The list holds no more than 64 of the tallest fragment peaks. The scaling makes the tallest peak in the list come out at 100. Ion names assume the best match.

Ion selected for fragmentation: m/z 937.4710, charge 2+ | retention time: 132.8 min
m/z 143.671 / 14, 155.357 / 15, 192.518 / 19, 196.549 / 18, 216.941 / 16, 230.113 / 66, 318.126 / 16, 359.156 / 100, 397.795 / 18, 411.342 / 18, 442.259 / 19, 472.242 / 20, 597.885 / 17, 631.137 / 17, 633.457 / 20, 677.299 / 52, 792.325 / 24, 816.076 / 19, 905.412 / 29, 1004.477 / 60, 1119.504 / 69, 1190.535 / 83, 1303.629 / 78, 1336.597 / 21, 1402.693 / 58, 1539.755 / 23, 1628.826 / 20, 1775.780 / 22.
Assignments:
* 677.299 = y5
* 792.325 = y6 +D
* 905.412 = y7 +I
* 1004.477 = y8 +V
* 1119.504 = y9 +D
* 1190.535 = y10 +A
* 1303.629 = y11 +L
* 1402.693 = y12 +V
* 230.113 = b2 +TQ
* 359.156 = b3 +E
* 472.242 = b4 +I
ID: TQEIVLADVIDNDSWR
Estimated confidence: high
Alternative assignments: none found
Mods: none; Molecular formula: C81H128N22O29; Theoretical neutral mass: 1872.9218 Da; Precursor error: +3.0 ppm; Matched intensity: 67%; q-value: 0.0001; Protein match: PurE domain-containing protein (PAICS, A0A671TYT7); Location: 814-829; Species: Sparus aurata

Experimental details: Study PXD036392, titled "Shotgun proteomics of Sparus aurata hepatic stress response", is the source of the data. Origin (species): Sparus aurata. Sample details: material: liver; trial: net handling; time: 45 days. Digestion: trypsin. Instrument = Q Exactive.